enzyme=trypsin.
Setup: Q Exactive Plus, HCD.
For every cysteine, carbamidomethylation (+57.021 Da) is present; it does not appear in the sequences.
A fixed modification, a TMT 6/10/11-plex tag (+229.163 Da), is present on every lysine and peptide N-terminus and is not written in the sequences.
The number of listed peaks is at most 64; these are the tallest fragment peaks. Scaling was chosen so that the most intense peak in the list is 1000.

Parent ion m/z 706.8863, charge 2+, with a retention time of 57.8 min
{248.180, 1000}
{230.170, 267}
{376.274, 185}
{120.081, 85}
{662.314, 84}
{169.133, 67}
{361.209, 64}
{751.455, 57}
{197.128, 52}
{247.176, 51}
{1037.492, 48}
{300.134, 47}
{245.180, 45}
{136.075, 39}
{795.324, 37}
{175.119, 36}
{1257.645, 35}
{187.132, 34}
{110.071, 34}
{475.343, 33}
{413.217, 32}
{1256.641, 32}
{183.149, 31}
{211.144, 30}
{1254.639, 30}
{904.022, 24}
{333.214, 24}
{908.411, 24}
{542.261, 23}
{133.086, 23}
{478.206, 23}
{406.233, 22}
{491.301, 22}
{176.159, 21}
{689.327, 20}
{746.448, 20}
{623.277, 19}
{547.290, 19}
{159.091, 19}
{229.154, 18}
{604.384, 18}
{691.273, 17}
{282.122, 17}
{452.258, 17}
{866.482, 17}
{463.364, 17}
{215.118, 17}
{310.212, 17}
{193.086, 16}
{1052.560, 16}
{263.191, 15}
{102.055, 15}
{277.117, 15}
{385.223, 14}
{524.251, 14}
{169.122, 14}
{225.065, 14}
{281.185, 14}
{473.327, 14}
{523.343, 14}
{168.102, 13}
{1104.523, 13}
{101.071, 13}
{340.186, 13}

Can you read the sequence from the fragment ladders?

The neutral mass calculated from the precursor m/z 706.8863 and charge 2+ is 1411.758 Da.

y ladder, starting at 19.018 for water plus a proton, read from the C-terminus:
y1 376.274: +357.256 = K(+229.16)
y2 491.301: +115.027 = D
y3 604.384: +113.083 = L/I
y4 751.455: +147.071 = F
y5 866.482: +115.027 = D
y6 1052.560: +186.078 = W
The gap from the last y ion to the whole peptide (MH+) is 360.21, which corresponds to M with the terminal +229.16

b ladder from the N-terminus, baseline proton = 1.007:
b1 361.209: +360.202 = M with the terminal +229.16
b2 547.290: +186.081 = W
b3 662.314: +115.024 = D
b? 1037.492: +375.178 = a gap of unknown composition
From the last b ion to the whole peptide (MH+ - H2O): 357.26 = K(+229.16)

This spectrum was matched to MWDFLDK, which has a computed mass of 1411.758 Da. The ladders do not distinguish L from I.

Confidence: 0.99
Assignments:
376.274,y1
491.301,y2
604.384,y3
751.455,y4
866.482,y5
1052.560,y6
361.209,b1
547.290,b2
662.314,b3
1037.492,b6
333.214,a1
120.081,imm. F
159.091,imm. W
230.170,intact tag